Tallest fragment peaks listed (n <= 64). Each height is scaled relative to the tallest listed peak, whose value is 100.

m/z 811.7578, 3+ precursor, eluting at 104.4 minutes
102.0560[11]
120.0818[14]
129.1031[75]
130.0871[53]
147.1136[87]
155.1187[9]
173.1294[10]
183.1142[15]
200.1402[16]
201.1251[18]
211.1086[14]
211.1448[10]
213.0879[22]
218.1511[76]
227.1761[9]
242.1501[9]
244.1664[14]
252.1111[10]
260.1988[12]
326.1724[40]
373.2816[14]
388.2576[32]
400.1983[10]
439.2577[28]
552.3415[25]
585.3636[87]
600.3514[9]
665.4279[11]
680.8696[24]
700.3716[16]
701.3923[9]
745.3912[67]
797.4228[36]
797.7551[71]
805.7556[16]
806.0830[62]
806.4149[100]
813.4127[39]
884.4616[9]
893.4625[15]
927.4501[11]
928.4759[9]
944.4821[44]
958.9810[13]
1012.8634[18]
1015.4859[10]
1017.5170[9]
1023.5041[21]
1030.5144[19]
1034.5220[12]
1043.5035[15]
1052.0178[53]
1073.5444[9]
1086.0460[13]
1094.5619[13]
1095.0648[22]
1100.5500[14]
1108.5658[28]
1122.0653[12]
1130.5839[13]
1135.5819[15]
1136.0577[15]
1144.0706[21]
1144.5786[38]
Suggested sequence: (+43.01)-RSITVTQDEGIRPSTTMEGLAK
Match confidence: almost certain
Competing matches: -
Molecular formula: C100H173N31O37S
Precursor error: +7.7 ppm
Protein: 3-ketoacyl-CoA thiolase, peroxisomal (ACAA1, P09110)
Location: 238-259
Species: Homo sapiens
Measured neutral mass: 2432.252 Da
Order taken from the database: R1-I3, T4-V5, Q7-D8, G10-R12, P13-T16
Peak assignments: 102.0560: E immonium | 129.1031: y1-H2O | 130.0871: y1-NH3 | 147.1136: y1 | 200.1402: y2-H2O | 201.1251: y2-NH3 | 218.1511: y2 | 242.1501: internal GLA | 388.2576: y4 | 600.3514: b5 | 680.8696: y13++ | 700.3716: b12++ | 701.3923: b6 | 745.3912: y14++ | 805.7556: prec-H2O+++ | 806.0830: prec-NH3+++ | 806.4149: prec-NH3+++ isotope | 884.4616: b16-H2O++ | 893.4625: b16++ | 927.4501: b8-NH3 | 944.4821: b8 | 958.9810: b17++ | 1017.5170: y19++ | 1023.5041: b18++ | 1034.5220: y10 | 1043.5035: b19-NH3++ | 1052.0178: b19++ | 1108.5658: b20++ | 1144.0706: b21++ | 1144.5786: b21++ isotope

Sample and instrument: Sample organism: Homo sapiens. Peptides were generated by digestion with trypsin. These are HCD spectra.